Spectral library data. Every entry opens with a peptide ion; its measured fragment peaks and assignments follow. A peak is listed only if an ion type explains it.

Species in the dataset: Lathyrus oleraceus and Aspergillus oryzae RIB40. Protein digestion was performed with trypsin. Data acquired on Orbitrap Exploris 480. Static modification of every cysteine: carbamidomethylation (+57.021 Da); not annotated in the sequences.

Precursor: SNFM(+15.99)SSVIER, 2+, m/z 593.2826
120.081: 33 F immonium
174.088: 9 a2
175.119: 21 y1
185.056: 12 b2-NH3
202.083: 67 b2
287.137: 6 y2-NH3
295.111: 10 internal FM(+15.99)
304.164: 10 y2
332.126: 12 b3-NH3
349.148: 25 b3
417.247: 19 y3
460.743: 11 y8-CH4SO++
492.745: 10 y8++
516.316: 26 y4
603.348: 24 y5
672.372: 10 y6-H2O
690.380: 100 y6
773.420: 35 y7-CH4SO
837.415: 43 y7
984.483: 26 y8
Reliability: high

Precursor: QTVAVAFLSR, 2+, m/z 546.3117
120.081: 17 F immonium
158.093: 7 y1-NH3
175.119: 40 y1
202.118: 6 a2
212.103: 100 b2-H2O
230.114: 13 b2
311.173: 8 b3-H2O
312.155: 14 b3-NH3
382.212: 6 b4-H2O
383.192: 19 b4-NH3
522.306: 17 y4
537.312: 42 prec-H2O++
593.341: 60 y5
692.412: 39 y6
763.448: 54 y7
862.519: 47 y8
963.563: 7 y9
Reliability: high

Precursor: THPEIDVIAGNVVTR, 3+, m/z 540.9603
175.119: 14 y1
239.114: 12 b2
375.236: 26 y3
474.309: 12 y4
588.350: 15 y5
628.346: 12 y6-NH3
645.370: 77 y6
693.323: 48 b6
716.408: 100 y7
764.393: 14 a7
792.391: 83 b7
829.500: 13 y8
905.470: 17 b8
Reliability: high

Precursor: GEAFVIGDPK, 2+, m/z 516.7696
120.081: 41 F immonium
129.103: 12 y1-H2O
130.087: 5 y1-NH3
147.113: 11 y1
159.077: 37 a2
187.072: 57 b2
191.118: 16 internal AF-CO
219.114: 13 internal AF
226.156: 9 y2-H2O
244.165: 100 y2
247.144: 7 internal FV
258.109: 35 b3
286.139: 5 internal IGD
385.210: 5 internal VIGD
416.217: 15 y4
529.298: 43 y5
628.364: 42 y6
775.442: 22 y7
846.472: 21 y8
Reliability: high